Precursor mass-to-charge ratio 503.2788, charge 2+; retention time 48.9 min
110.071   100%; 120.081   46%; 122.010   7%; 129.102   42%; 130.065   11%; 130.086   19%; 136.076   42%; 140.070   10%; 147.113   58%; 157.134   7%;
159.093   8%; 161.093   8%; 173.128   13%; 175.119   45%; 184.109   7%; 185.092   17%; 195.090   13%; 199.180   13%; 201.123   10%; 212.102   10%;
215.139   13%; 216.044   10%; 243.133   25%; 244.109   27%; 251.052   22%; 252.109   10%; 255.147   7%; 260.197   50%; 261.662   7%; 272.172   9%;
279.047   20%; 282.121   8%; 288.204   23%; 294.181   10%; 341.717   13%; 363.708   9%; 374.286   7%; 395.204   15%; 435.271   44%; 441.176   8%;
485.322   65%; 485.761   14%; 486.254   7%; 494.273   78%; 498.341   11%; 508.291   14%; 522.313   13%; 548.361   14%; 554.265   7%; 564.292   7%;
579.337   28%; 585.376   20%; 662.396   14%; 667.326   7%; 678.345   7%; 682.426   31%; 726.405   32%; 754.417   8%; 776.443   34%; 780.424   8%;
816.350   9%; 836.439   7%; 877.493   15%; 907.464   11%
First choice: QTNNIFLR
Probability: 0.99
Close rivals: none close
PTMs: none; Molecular formula: C44H72N14O13; Cleavages seen: 7 of 7; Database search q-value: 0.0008; Protein: Serine/threonine-protein phosphatase 2A 56 kDa regulatory subunit (Ppp2r5a, D3ZDI7); Measured neutral mass: 1004.543 Da; Order not shown by the fragments: none
Identified fragments:
ion	m/z
y1	175.119
y2	288.204
y3	435.271
y4	548.361
y5	662.396
y6	776.443
y7	877.493
b2-H2O	212.102
b4-NH3	441.176
b5-NH3	554.265
precursor-H2O²⁺	494.273
imm(F)	120.081

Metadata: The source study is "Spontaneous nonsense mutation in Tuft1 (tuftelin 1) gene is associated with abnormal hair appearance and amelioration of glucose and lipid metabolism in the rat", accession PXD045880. Species: Rattus norvegicus. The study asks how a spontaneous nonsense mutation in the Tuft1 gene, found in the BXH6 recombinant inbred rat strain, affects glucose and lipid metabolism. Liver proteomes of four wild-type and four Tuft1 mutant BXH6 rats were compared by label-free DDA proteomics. Sample details: strain: BXH6 recombinant inbred; material: liver; genotype: wild type. The digesting enzyme was trypsin. Instrument = Orbitrap Exploris 480; fragmentation = HCD.